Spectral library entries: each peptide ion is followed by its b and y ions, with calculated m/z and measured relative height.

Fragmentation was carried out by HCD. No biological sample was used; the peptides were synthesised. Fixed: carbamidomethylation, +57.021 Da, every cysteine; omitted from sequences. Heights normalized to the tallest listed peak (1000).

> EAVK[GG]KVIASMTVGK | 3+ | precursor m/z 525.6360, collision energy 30
peak 693.3600 1000 [y7]
peak 622.3229 530 [y6]
peak 806.4440 410 [y8]
peak 638.3763 230 [y11 2+]
peak 687.9105 210 [y12 2+]
peak 404.2504 200 [y4]
peak 204.1343 190 [y2]
peak 535.2908 140 [y5]
peak 201.0870 120 [b2]
peak 303.2027 110 [y3]
peak 905.5125 90 [y9]
peak 147.1128 80 [y1]
peak 517.3074 80 [y10 2+]
peak 723.4291 80 [y13 2+]
peak 769.4567 80 [b6]
peak 403.7257 30 [y8 2+]
peak 542.2933 30 [b4]
peak 1033.6074 30 [y10]
peak 300.1554 20 [b3]
peak 347.1836 20 [y7 2+]
peak 385.2320 20 [b6 2+]
peak 586.3288 20 [b10 2+]
peak 670.3882 20 [b5]
peak 268.1490 10 [y5 2+]
peak 311.6651 10 [y6 2+]

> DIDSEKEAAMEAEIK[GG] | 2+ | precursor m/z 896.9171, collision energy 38
peak 261.1557 1000 [y1]
peak 374.2398 430 [y2]
peak 229.1183 210 [b2]
peak 817.3574 170 [b7]
peak 959.4316 150 [b9]
peak 888.3945 140 [b8]
peak 344.1452 130 [b3]
peak 1090.4722 80 [b10]
peak 431.1772 70 [b4]
peak 1219.5148 70 [b11]
peak 560.2198 50 [b5]
peak 688.3148 50 [b6]
peak 503.2824 40 [y3]

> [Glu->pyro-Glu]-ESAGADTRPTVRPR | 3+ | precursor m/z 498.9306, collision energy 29
peak 491.7989 1000 [y8 2+]
peak 613.3416 862 [y11 2+]
peak 549.3123 689 [y9 2+]
peak 327.1299 621 [b4]
peak 584.8309 345 [y10 2+]
peak 363.2245 207 [y6 2+]
peak 270.1085 172 [b3]
peak 398.1670 172 [b5]
peak 648.8602 172 [y12 2+]
peak 175.1190 69 [y1]
peak 199.0713 69 [b2]
peak 264.1743 69 [y4 2+]
peak 272.1717 69 [y2]
peak 441.2750 69 [y7 2+]
peak 513.1940 69 [b6]
peak 660.8364 69 [b13 2+]
peak 725.4417 69 [y6]
peak 770.3428 69 [b8]
peak 612.3100 34 [b12 2+]

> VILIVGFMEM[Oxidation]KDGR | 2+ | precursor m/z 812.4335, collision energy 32
peak 326.2438 1000 [b3]
peak 213.1598 780 [b2]
peak 1086.4707 740 [y9]
peak 1185.5391 630 [y10]
peak 439.3279 280 [b4]
peak 706.3572 280 [y12 2+]
peak 232.1404 270 [y2]
peak 593.2732 220 [y10 2+]
peak 1298.6232 190 [y11]
peak 649.8152 170 [y11 2+]
peak 175.1190 160 [y1]
peak 882.3808 140 [y7]
peak 1029.4492 130 [y8]
peak 751.3403 80 [y6]
peak 543.7390 70 [y9 2+]
peak 762.8993 60 [y13 2+]
peak 622.2977 50 [y5]
peak 1411.7073 50 [y12]

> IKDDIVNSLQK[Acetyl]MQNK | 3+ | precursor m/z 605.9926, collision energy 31
peak 818.4189 1000 [y6]
peak 690.3604 620 [y5]
peak 885.4677 510 [b8]
peak 520.2548 480 [y4]
peak 684.3926 290 [b6]
peak 585.3243 280 [b5]
peak 261.1557 270 [y2]
peak 1018.5350 230 [y8]
peak 147.1128 220 [y1]
peak 389.2143 200 [y3]
peak 443.2375 100 [b8 2+]
peak 472.2402 100 [b4]
peak 798.4356 90 [b7]
peak 931.5030 90 [y7]
peak 998.5517 80 [b9]
peak 1126.6102 80 [b10]
peak 345.6838 50 [y5 2+]

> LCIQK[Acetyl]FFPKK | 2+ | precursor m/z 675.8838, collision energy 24
peak 1077.6455 1000 [y8]
peak 274.1220 840 [b2]
peak 372.2605 810 [y3]
peak 619.3417 740 [y9 2+]
peak 964.5615 610 [y7]
peak 979.5070 410 [b7]
peak 519.3289 330 [y4]
peak 836.5029 320 [y6]
peak 539.3264 280 [y8 2+]
peak 666.3973 230 [y5]
peak 685.3702 200 [b5]
peak 147.1128 190 [y1]
peak 387.2061 180 [b3]
peak 515.2646 110 [b4]
peak 275.2078 90 [y2]
peak 1204.6547 50 [b9]
peak 1237.6761 40 [y9]
peak 1076.5597 30 [b8]

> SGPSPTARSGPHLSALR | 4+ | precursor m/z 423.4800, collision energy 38
peak 446.2722 1000 [y4]
peak 559.3562 720 [y5]
peak 175.1190 520 [y1]
peak 633.3573 510 [y12 2+]
peak 681.8837 510 [y13 2+]
peak 145.0608 270 [b2]
peak 725.3997 260 [y14 2+]
peak 454.9249 200 [y13 3+]
peak 582.8334 180 [y11 2+]
peak 696.4152 160 [y6]
peak 937.5214 160 [y9]
peak 359.2401 150 [y3]
peak 850.4894 100 [y8]
peak 754.3842 90 [b8]
peak 793.4679 80 [y7]
peak 288.2030 70 [y2]
peak 377.6957 70 [b8 2+]
peak 242.1135 60 [b3]
peak 469.2643 50 [y9 2+]
peak 483.9355 50 [y14 3+]
peak 422.5739 40 [y12 3+]
peak 547.3149 30 [y10 2+]
peak 397.2376 20 [y7 2+]
peak 348.7112 10 [y6 2+]
peak 425.7483 10 [y8 2+]

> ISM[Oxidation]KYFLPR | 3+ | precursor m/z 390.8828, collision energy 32
peak 695.3875 1000 [y5]
peak 532.3242 680 [y4]
peak 823.4825 510 [y6]
peak 272.1717 450 [y2]
peak 175.1190 280 [y1]
peak 385.2558 210 [y3]
peak 412.2449 120 [y6 2+]
peak 529.2786 80 [y8 2+]
peak 485.7626 50 [y7 2+]
peak 201.1234 40 [b2]
peak 639.3171 20 [b5]
peak 786.3855 20 [b6]
peak 476.2537 10 [b4]

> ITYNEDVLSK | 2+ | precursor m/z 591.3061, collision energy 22
peak 967.4731 1000 [y8]
peak 215.1390 870 [b2]
peak 484.2402 400 [y8 2+]
peak 1068.5208 310 [y9]
peak 804.4098 280 [y7]
peak 534.7640 230 [y9 2+]
peak 234.1448 150 [y2]
peak 690.3668 120 [y6]
peak 347.2289 90 [y3]
peak 561.3243 90 [y5]
peak 147.1128 40 [y1]
peak 446.2973 40 [y4]
peak 492.2453 40 [b4]
peak 378.2024 20 [b3]
peak 621.2878 20 [b5]
peak 736.3148 20 [b6]
peak 835.3832 20 [b7]
peak 948.4673 20 [b8]

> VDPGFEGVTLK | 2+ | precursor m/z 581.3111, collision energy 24
peak 474.2635 1000 [y9 2+]
peak 947.5197 100 [y9]
peak 215.1026 50 [b2]
peak 531.7769 40 [y10 2+]
peak 850.4669 30 [y8]
peak 646.3770 20 [y6]
peak 793.4454 20 [y7]
peak 517.3344 10 [y5]